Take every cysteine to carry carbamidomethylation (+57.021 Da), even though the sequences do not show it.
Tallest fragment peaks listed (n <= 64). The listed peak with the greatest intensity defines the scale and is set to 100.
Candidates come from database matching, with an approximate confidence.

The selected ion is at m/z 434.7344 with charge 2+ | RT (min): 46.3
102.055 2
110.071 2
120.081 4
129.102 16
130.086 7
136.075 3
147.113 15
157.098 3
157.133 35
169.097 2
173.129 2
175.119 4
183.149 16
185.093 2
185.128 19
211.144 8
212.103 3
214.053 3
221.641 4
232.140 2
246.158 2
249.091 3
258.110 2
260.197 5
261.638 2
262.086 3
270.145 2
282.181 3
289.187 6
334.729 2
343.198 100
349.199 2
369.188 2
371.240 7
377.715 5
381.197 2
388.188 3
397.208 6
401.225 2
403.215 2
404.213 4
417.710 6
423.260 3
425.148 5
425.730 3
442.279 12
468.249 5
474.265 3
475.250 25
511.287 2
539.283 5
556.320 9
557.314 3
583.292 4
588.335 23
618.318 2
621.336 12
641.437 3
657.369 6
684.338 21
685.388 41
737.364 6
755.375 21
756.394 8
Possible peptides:
* LATCYLK [0.99]
Modified residues: only the fixed ones
Calculated mass: 867.4524 Da
Backbone bonds with an ion: 6 of 6
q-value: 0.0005
Observed mass: 867.454 Da
Explained peaks: {"y1-18": 129.102, "y1-17": 130.086, "imm(Y)": 136.075, "y1": 147.113, "a2": 157.133, "b2": 185.128, "y2": 260.197, "y6-18(2+)": 369.188, "y3": 423.260, "int(TCY)": 425.148, "prec-18(2+)": 425.730, "y4": 583.292, "y5": 684.338, "y6-18": 737.364, "y6": 755.375}
Probable co-eluting peptide: LAPLADAAK [z=2] - b3 282.181, y3 289.187, y4 404.213, y5 475.250, y6 588.335, y7 685.388

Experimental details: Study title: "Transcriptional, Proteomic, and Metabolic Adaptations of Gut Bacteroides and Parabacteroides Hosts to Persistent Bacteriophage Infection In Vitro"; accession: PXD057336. For digestion, trypsin was used. The mass spectrometer used was Orbitrap Exploris 480, with HCD as the fragmentation method.